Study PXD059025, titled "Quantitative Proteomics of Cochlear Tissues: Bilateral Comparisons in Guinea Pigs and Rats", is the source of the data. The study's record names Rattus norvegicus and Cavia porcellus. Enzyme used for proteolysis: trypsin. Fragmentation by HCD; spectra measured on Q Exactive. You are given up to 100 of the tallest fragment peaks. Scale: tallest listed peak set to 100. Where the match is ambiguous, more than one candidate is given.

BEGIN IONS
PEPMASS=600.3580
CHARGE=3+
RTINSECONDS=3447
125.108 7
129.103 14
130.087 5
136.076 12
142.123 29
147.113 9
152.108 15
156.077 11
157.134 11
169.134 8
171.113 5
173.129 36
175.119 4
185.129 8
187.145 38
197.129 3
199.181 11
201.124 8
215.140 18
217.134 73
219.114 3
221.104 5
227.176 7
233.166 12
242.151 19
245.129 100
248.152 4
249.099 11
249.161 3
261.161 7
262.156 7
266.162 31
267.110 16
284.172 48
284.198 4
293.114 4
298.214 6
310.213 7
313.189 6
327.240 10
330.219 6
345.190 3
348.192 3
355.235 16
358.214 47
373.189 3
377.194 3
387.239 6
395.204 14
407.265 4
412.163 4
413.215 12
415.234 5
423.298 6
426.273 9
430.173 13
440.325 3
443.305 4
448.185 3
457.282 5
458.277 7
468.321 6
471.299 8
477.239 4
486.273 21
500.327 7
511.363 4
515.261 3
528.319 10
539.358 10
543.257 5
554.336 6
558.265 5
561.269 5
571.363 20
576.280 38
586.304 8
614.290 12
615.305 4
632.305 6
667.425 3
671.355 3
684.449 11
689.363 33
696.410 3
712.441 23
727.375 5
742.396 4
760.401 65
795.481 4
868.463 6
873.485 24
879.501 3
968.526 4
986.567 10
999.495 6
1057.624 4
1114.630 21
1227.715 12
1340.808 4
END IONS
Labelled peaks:
* 147.11 = y1 +K
* 284.17 = y2 +H
* 413.22 = y3 +E
* 576.28 = y4 +Y
* 689.36 = y5 +L
* 760.40 = y6 +A
* 873.49 = y7 +I
* 986.57 = y8 +L
* 1114.63 = y10 +GA
* 1227.72 = y11 +L
* 1340.81 = y12 +I
* 215.14 = b2 +LT
* 129.10 = y1-18
* 130.09 = y1-17
* 266.16 = y2-18
* 395.20 = y3-18
* 558.27 = y4-18
* 671.36 = y5-18
* 742.40 = y6-18
* 197.13 = b2-18
* 554.34 = b5-18
* 667.43 = b6-18
* 795.48 = b8-18
* 187.15 = a2
* 284.20 = a3
* 242.15 = internal LGA
* 298.21 = internal ALI
* 348.19 = internal ALY
* 355.24 = internal ILGA
* 358.21 = internal PFI
* 412.16 = internal YEH-18
* 430.17 = internal YEH
* 471.30 = internal PFIL
* 477.24 = internal ALYE
* 528.32 = internal PFILG
* 543.26 = internal LYEH
* 136.08 = imm. Y
Top candidate: LTPFILGALIALYEHK
Probability: 0.99
Mods: none; Molecular formula: C88H139N19O21; Theoretical neutral mass: 1798.0393 Da; Bonds covered: 12 of 15; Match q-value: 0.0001; Neutral mass: 1798.052 Da; Stretches of unproven order: L1-T2, P3-F4, G7-A8